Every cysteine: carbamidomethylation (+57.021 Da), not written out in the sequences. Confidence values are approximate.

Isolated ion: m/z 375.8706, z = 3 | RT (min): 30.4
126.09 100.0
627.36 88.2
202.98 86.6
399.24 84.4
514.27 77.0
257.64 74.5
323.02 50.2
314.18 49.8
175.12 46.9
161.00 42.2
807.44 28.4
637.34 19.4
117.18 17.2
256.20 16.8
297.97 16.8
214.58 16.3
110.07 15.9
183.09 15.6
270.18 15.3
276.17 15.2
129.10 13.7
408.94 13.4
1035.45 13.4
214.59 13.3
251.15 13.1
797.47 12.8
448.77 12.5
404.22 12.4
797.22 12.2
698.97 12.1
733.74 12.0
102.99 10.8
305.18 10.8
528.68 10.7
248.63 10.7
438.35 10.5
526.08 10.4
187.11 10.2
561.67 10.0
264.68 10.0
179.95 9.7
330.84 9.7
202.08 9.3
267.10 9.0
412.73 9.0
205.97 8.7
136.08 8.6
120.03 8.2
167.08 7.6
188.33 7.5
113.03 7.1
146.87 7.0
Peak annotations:
mz,ion
175.12,y1
276.17,y2
514.27,y4
257.64,y4²⁺
627.36,y5
314.18,y5²⁺
797.47,y6
399.24,y6²⁺
448.77,y7²⁺
248.63,y4-H2O²⁺
305.18,y5-H2O²⁺
202.08,a2
251.15,int. LH
270.18,int. VK[Acetyl]
110.07,imm H
126.09,imm K(ac)-NH3
Likeliest peptide: NDVK[Acetyl]LHTTR
Chance of being right: 99%
Molecular formula: C47H80N16O16
Precursor mass error: -3.4 ppm
Explained intensity: 52%
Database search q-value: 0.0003
Measured neutral mass: 1124.590 Da

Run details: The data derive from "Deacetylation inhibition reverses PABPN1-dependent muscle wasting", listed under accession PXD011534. The sample originates from Mus musculus. Conditions of this sample: genotype: PABPN1 knockdown (shRNA); extract: acetyl-lysine peptide enrichment. The enzyme used for digestion was trypsin. Measured on Q Exactive.